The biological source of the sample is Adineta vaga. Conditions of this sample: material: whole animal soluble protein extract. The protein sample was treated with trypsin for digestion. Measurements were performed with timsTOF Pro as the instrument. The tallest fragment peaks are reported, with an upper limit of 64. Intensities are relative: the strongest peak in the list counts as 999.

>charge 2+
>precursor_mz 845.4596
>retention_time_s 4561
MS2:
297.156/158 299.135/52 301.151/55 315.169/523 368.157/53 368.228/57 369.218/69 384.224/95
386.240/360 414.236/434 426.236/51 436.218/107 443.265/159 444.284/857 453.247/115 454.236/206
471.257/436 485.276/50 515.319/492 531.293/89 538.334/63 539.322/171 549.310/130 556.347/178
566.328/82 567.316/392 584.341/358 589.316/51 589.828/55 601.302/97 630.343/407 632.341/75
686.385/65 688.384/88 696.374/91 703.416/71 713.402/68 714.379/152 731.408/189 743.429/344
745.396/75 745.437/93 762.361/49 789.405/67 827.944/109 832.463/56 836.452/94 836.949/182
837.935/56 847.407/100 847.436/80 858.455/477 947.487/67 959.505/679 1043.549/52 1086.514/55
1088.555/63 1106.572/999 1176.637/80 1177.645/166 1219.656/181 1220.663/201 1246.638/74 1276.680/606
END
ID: LSNVGLFTDLDAPISK (very strong, 99%)
PTMs: none | Molecular formula: C76H124N18O25 | Theoretical neutral mass: 1688.8985 Da | Mass error: +3.6 ppm | Intensity explained: 82% | Cleavages seen: 11 of 15 | Precursor neutral mass: 1688.905 Da
Assigned peaks: 297.156 = b3-H2O, 301.151 = int. SNV, 315.169 = b3, 384.224 = int. NVGL, 386.240 = a4, 414.236 = b4, 443.265 = a5, 444.284 = y4, 453.247 = b5-H2O, 454.236 = b5-NH3, 471.257 = b5, 515.319 = y5, 556.347 = a6, 566.328 = b6-H2O, 567.316 = b6-NH3, 584.341 = b6, 630.343 = y6, 688.384 = y13++, 703.416 = a7, 713.402 = b7-H2O, 714.379 = b7-NH3, 731.408 = b7, 743.429 = y7, 745.396 = y14++, 832.463 = b8, 836.452 = precursor-H2O++, 836.949 = precursor-NH3++, 858.455 = y8, 947.487 = b9, 959.505 = y9, 1043.549 = b10-NH3, 1088.555 = y10-H2O, 1106.572 = y10, 1219.656 = y11, 1220.663 = y11 M+1, 1246.638 = b12, 1276.680 = y12